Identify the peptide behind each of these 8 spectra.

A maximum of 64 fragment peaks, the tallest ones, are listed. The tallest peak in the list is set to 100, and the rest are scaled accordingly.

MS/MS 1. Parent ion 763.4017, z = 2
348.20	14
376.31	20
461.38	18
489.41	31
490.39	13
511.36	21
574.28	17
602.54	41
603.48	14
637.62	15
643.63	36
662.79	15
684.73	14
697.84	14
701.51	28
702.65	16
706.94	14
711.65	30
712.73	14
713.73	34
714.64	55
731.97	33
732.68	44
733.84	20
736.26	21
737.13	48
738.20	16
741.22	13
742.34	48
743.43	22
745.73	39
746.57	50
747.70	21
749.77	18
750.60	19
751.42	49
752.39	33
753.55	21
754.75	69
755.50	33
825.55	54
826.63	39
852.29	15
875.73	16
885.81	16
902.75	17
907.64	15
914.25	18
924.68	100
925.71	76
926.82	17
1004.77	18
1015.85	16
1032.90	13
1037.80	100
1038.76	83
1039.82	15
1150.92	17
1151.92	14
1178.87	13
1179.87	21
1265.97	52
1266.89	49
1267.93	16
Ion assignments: 348.20 = y3 or a3 | 376.31 = b3 | 461.38 = a4 | 489.41 = b4 | 490.39 = b4 13C | 511.36 = y4 | 602.54 = b5 | 603.48 = b5 13C | 701.51 = b6 | 702.65 = b6 13C | 711.65 = y6 | 712.73 = y6 13C | 754.75 = parent-H2O++ | 825.55 = y7 | 902.75 = b8 | 907.64 = y8-NH3 | 924.68 = y8 | 925.71 = y8 13C | 1015.85 = b9 | 1037.80 = y9 | 1038.76 = y9 13C | 1150.92 = y10 | 1151.92 = y10 13C | 1178.87 = b10 | 1265.97 = y11 | 1266.89 = y11 13C
Top candidate: LM[Oxidation]DIIVNSLYSNK
Certainty: 99%
Chemical formula: C67H112N16O22S; Precursor error: +2.0 ppm; Bond coverage: 9 of 12; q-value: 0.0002; Residues whose order the peaks leave open: L1-M2, S11-K13

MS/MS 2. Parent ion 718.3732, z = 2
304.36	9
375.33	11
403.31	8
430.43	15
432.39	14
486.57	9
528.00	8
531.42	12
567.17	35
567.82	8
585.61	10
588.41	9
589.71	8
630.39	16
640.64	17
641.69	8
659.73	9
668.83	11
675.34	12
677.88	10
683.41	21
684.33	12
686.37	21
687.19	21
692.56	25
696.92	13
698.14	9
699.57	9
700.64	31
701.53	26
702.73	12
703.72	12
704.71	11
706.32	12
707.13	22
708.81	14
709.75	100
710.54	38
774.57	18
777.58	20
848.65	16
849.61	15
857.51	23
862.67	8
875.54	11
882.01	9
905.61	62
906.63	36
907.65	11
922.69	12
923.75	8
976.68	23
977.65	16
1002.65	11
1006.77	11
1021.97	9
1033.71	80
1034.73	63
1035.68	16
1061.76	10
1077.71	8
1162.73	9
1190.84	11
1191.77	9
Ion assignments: 304.36 = b3 | 375.33 = a4 | 403.31 = b4 | 430.43 = y4 | 432.39 = a5 | 531.42 = b6 | 567.17 = y12++ | 588.41 = b7 | 630.39 = y6 | 640.64 = y13++ | 709.75 = parent-H2O++ | 777.58 = y7 | 848.65 = y8 | 905.61 = y9 | 906.63 = y9 13C | 976.68 = y10 | 977.65 = y10 13C | 1006.77 = b11 | 1033.71 = y11 | 1034.73 = y11 13C | 1077.71 = b12 | 1190.84 = b13 | 1191.77 = b13 13C
Top candidate: VGFVGAGAM[Oxidation]AEAIAR
Certainty: 99%
Chemical formula: C62H102N18O19S; Precursor error: +2.0 ppm; Bond coverage: 11 of 14; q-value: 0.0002; Residues whose order the peaks leave open: V1-G2, A10-E11, A14-R15

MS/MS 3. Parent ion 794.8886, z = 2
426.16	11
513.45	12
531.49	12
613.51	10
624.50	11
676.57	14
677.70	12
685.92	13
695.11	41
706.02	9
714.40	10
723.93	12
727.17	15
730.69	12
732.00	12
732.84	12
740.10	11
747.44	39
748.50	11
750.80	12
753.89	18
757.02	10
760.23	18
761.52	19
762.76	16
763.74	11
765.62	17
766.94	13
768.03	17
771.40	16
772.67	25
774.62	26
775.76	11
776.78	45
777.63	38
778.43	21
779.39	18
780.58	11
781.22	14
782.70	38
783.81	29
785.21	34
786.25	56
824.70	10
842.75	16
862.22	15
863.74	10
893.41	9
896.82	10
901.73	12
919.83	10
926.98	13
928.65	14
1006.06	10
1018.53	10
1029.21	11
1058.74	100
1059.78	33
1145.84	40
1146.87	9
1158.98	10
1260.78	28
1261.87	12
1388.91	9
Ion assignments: 513.45 = b6-H2O | 531.49 = b6 | 676.57 = y6 | 695.11 = y14++ | 747.44 = y7 | 748.50 = y7 13C | 786.25 = parent-H2O++ | 824.70 = b9-H2O | 842.75 = b9 | 1058.74 = y10 | 1059.78 = y10 13C | 1145.84 = y11 | 1146.87 = y11 13C | 1260.78 = y12 | 1261.87 = y12 13C | 1388.91 = y14
Top candidate: SLGADSPDVAAEELSK
Certainty: 90%
Chemical formula: C66H109N17O28; Precursor error: -0.1 ppm; Bond coverage: 6 of 15; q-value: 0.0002; Residues whose order the peaks leave open: S1-L2, G3-A4, P7-V9, A11-K16

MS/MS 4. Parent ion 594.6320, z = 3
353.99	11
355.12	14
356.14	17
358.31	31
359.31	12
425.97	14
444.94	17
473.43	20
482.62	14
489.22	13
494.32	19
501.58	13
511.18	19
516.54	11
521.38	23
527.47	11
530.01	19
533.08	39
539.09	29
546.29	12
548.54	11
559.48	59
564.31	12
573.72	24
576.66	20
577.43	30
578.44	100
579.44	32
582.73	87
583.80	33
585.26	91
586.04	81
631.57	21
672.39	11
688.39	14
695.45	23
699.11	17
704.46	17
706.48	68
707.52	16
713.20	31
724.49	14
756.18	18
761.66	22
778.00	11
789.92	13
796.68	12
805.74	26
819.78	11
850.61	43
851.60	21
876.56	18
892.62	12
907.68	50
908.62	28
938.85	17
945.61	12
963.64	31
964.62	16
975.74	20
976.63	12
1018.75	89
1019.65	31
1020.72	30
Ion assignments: 353.99 = y7++ | 358.31 = y4 | 444.94 = b9-H2O++ | 482.62 = b10++ | 521.38 = y5 | 530.01 = b11-H2O++ | 533.08 = y11++ | 539.09 = b11++ | 578.44 = y6 | 579.44 = y6 13C | 631.57 = b13++ | 699.11 = y14++ | 706.48 = y7 | 707.52 = y7 13C | 713.20 = b14++ | 756.18 = y15++ | 761.66 = b15++ | 789.92 = b16++ | 805.74 = y16++ | 876.56 = y9 | 963.64 = b10 | 964.62 = b10 13C
Top candidate: TAVNFANSTGLQGYPGGK
Certainty: 99%
Chemical formula: C78H120N22O26; Precursor error: -0.1 ppm; Bond coverage: 12 of 17; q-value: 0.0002; Protein's organism: Selaginella moellendorffii; Residues whose order the peaks leave open: T1-A2, F5-N7, S8-T9, G17-K18

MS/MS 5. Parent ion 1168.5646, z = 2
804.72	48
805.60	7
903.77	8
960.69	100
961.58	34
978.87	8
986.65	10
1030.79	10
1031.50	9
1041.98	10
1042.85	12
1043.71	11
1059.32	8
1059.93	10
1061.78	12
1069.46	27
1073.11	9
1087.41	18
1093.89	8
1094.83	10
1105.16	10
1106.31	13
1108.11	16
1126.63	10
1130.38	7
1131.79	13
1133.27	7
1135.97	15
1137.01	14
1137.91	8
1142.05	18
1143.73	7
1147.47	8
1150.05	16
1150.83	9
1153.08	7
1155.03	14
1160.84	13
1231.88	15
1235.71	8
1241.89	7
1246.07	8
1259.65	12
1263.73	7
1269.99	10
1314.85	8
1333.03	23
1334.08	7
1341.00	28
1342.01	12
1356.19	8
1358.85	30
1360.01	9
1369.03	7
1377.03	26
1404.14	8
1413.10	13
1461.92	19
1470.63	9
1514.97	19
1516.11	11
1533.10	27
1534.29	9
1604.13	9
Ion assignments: 804.72 = y7 or b8 | 903.77 = y8 | 960.69 = y9 | 961.58 = y9 13C | 986.65 = b10-H2O | 1042.85 = y10-NH3 | 1059.93 = y10 | 1143.73 = y11-NH3 | 1160.84 = y11 | 1231.88 = y12 | 1314.85 = y13-H2O | 1333.03 = y13 | 1334.08 = y13 13C | 1358.85 = b14-H2O | 1360.01 = b14-H2O 13C | 1377.03 = b14 | 1461.92 = y14 | 1514.97 = b16-H2O or y15-H2O | 1533.10 = y15 or b16 | 1604.13 = y16
Top candidate: VATESNMAAETATVGVWIDAGSR
Certainty: 90%
Chemical formula: C98H158N28O36S; Precursor error: +1.4 ppm; Bond coverage: 8 of 22; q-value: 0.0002; Residues whose order the peaks leave open: V1-M7, V16-R23

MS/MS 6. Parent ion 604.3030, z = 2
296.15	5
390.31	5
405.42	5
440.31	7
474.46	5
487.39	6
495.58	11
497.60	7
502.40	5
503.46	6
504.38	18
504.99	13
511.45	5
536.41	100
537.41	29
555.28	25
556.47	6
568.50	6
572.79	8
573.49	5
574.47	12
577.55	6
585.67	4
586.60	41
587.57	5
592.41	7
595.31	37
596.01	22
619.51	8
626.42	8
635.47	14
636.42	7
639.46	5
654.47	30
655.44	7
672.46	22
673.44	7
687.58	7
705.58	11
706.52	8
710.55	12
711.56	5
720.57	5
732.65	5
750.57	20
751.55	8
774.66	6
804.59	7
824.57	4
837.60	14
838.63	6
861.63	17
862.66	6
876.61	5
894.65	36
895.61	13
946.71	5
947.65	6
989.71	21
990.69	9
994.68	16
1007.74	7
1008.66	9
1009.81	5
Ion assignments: 440.31 = b5-H2O | 495.58 = y9-H2O++ | 504.38 = y9++ | 536.41 = y4 | 537.41 = y4 13C | 573.49 = b6 | 595.31 = parent-H2O++ | 635.47 = y5 | 636.42 = y5 13C | 654.47 = b7-H2O | 655.44 = b7-H2O 13C | 672.46 = b7 | 673.44 = b7 13C | 750.57 = y6 | 837.60 = y7 | 838.63 = y7 13C | 876.61 = y8-H2O | 894.65 = y8 | 895.61 = y8 13C | 989.71 = y9-H2O | 990.69 = y9-H2O 13C | 1007.74 = y9
Top candidate: EALGSDVPYTR
Certainty: 99%
Chemical formula: C52H82N14O19; Precursor error: +2.8 ppm; Bond coverage: 6 of 10; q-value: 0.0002; Residues whose order the peaks leave open: E1-A2, P8-R11

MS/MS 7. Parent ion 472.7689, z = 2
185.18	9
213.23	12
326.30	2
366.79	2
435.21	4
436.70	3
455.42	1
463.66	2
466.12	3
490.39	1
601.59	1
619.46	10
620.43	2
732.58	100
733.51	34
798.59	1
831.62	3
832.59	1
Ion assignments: 185.18 = a2 | 213.23 = b2 | 366.79 = y6++ | 455.42 = b4 | 490.39 = y4 | 619.46 = y5 | 620.43 = y5 13C | 732.58 = y6 | 733.51 = y6 13C | 798.59 = b7 | 831.62 = y7 | 832.59 = y7 13C
Top candidate: LVIEDVEK
Certainty: 99%
Chemical formula: C42H73N9O15; Precursor error: +0.7 ppm; Bond coverage: 5 of 7; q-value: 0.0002; Protein's organism: Selaginella moellendorffii; Residues whose order the peaks leave open: D5-E7

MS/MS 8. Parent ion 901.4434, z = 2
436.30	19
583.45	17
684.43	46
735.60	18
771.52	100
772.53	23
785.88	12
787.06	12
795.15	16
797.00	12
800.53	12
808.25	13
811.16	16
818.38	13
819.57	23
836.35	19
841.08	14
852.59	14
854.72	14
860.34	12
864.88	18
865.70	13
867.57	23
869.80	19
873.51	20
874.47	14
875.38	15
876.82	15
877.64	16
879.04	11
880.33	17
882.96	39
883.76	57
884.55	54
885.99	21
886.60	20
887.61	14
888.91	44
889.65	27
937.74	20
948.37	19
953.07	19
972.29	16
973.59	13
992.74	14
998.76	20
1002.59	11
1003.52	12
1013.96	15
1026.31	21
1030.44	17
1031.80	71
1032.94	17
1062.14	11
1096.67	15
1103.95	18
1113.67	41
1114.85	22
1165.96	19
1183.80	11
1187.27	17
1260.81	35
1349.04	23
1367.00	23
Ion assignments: 436.30 = y3 | 583.45 = y4 | 684.43 = y5 | 771.52 = y6 | 772.53 = y6 13C | 867.57 = y7-NH3 | 998.76 = y8 | 1031.80 = b9 | 1032.94 = b9 13C | 1096.67 = y9-NH3 | 1113.67 = y9 | 1114.85 = y9 13C | 1260.81 = y10 | 1367.00 = b12
Top candidate: DVLTLFDNISTFNM[Oxidation]R
Certainty: 99%
Chemical formula: C79H124N20O26S; Precursor error: +0.3 ppm; Bond coverage: 7 of 14; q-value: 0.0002; Residues whose order the peaks leave open: D1-L5, N8-I9, N13-R15

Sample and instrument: The sample was obtained from Selaginella moellendorffii. The protease used was trypsin. These spectra were measured on Orbitrap Fusion Lumos. Expect fragment mass errors of up to 0.5 m/z.